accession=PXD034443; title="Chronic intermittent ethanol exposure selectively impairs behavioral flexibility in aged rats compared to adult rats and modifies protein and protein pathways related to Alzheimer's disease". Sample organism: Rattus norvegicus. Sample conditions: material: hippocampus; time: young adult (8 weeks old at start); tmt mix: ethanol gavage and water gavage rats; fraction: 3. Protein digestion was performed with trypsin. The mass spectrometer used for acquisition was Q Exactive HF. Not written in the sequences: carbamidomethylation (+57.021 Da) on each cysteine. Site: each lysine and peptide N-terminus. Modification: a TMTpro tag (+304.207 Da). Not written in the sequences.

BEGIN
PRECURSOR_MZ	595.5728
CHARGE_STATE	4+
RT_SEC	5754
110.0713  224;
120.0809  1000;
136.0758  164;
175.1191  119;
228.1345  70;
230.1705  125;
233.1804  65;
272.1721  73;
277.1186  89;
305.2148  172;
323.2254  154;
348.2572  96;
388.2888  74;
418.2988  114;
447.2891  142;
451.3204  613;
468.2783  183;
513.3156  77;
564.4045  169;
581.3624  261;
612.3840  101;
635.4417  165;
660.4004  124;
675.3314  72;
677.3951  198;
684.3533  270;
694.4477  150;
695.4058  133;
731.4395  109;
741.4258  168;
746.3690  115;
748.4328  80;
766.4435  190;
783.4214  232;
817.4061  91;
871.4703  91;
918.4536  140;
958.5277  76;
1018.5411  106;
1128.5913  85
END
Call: YLLSQSSPAPLTAAEEELR
Chance of being right: 99%
Mods: only the fixed ones | Formula: C99[13C]7H172N24[15N]2O35 | Calculated monoisotopic mass: 2378.2654 Da | Precursor error: -1.4 ppm | Explained intensity: 23% | Bond coverage: 9 of 18 | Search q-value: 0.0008 | From protein: Twinfilin-1 (Twf1, Q5RJR2) | Organism: Rattus norvegicus | Neutral mass: 2378.262 Da
Peak annotations: 581.3624 is b2; 468.2783 is b1; 305.2148 is intact tag; 136.0758 is imm. Y; 694.4477 is b3; 918.4536 is y8; 175.1191 is y1; 746.3690 is y6; 817.4061 is y7; 1128.5913 is y10; 675.3314 is y5
Likely interfering peptide: AAFTAFEEVQLPR (3+), giving 272.1721 is y2; 447.2891 is b2; 513.3156 is y4; 612.3840 is y5; 695.4058 is b4; 741.4258 is y6; 766.4435 is b5